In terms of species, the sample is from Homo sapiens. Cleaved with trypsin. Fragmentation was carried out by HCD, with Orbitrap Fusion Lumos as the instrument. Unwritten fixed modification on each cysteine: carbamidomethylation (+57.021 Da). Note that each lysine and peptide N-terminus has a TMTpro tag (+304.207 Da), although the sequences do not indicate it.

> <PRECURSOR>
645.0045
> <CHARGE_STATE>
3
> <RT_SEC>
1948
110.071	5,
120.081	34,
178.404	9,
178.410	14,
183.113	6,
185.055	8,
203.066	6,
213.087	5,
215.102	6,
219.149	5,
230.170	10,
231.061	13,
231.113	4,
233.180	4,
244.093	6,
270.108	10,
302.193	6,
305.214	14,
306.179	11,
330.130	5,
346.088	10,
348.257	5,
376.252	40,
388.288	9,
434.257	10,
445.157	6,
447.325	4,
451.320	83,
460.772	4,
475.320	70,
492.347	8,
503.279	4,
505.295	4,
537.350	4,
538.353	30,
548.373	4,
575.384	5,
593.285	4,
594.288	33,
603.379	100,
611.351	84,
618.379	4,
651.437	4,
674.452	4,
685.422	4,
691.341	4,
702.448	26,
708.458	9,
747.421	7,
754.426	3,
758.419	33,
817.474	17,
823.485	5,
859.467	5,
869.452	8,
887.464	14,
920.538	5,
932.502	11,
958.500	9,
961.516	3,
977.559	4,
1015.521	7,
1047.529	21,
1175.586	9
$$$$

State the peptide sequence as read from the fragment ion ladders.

The precursor has m/z 645.0045 and charge 3+, which gives a neutral mass of 1931.992 Da.

Take water plus a proton (19.018) as the start and read the y series from the C-terminus:
y1 451.320: +432.302 = K(+304.21)
y2 611.351: +160.031 = C(+57.02)
y3 758.419: +147.068 = F
Gap from the last y ion to MH+: 1174.58 = an unread stretch

Beginning at a proton (1.007), read the b ions from the N-terminus:
b1 376.252: +375.245 = A with the terminal +304.21
b2 475.320: +99.068 = V
b3 603.379: +128.059 = Q
b4 702.448: +99.069 = V
b5 817.474: +115.026 = D
b6 932.502: +115.028 = D
b7 1047.529: +115.027 = D
b8 1175.586: +128.057 = Q
From: last b ion; to: whole peptide (MH+ - H2O); difference: 739.40 = an unread stretch

For the matched peptide, AVQVDDDQFCK, the calculated mass is 1931.991 Da.

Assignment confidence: confident
Ions assigned:
ion	m/z
y1	451.32
y2	611.35
y2^2+	306.18
y3	758.42
b1	376.25
b2	475.32
b3	603.38
b4	702.45
b5	817.47
b6	932.50
b7	1047.53
b8	1175.59
y4-NH3	869.45
b4-NH3	685.42
a1	348.26
a2	447.33
a3	575.38
a4	674.45
internal DD-CO	203.07
internal VD	215.10
internal DD	231.06
internal DQ	244.09
internal VDD	330.13
internal DDD	346.09
internal VDDD	445.16
imm(F)	120.08
whole tag	305.21